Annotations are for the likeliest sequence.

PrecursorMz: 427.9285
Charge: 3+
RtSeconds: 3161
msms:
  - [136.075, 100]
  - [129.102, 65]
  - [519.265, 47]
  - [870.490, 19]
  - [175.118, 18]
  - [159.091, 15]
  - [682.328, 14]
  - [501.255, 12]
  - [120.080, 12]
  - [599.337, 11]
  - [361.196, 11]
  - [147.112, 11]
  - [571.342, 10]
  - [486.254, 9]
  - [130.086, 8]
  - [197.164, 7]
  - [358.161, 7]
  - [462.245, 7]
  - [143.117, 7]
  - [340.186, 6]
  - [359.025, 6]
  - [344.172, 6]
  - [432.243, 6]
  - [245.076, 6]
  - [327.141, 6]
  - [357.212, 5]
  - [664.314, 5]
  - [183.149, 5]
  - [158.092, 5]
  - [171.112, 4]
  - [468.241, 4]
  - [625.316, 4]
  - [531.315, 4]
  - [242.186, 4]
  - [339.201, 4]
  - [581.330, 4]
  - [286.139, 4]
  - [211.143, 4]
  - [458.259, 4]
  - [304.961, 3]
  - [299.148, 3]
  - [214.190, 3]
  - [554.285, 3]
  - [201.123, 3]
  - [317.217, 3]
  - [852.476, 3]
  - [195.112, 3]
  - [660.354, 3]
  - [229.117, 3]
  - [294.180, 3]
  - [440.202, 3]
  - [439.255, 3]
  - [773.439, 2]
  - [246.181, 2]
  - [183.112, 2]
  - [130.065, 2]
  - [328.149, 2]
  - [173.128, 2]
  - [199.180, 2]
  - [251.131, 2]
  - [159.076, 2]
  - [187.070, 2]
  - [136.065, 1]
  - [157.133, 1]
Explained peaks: 147.112 y1 | 246.181 y2 | 317.217 y3 | 432.243 y4 | 531.315 y5 | 660.354 y6 | 773.439 y7 | 870.490 y8 | 171.112 b2 | 129.102 y1-H2O | 130.086 y1-NH3 | 852.476 y8-H2O | 143.117 a2
First choice: LGLKPLEVN(+0.98)AVK
Confidence: 0.90
Elemental formula: C59H104N14O17; Theoretical neutral mass: 1280.7704 Da; Precursor mass error: -5.2 ppm; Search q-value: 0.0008; From protein: U4/U6.U5 tri-snRNP-associated protein 1 (Sart1, Q9Z315); Species: Mus musculus; Observed mass: 1280.764 Da; Order not fixed by the main ion series: L1-G2, L3-K4

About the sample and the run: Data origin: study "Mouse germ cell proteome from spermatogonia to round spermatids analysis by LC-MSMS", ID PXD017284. organism=Mus musculus. Sample details: material: male germ cells; fraction: fraction 3. Protein digestion was performed with trypsin. How were the spectra acquired? On Q Exactive HF, using HCD.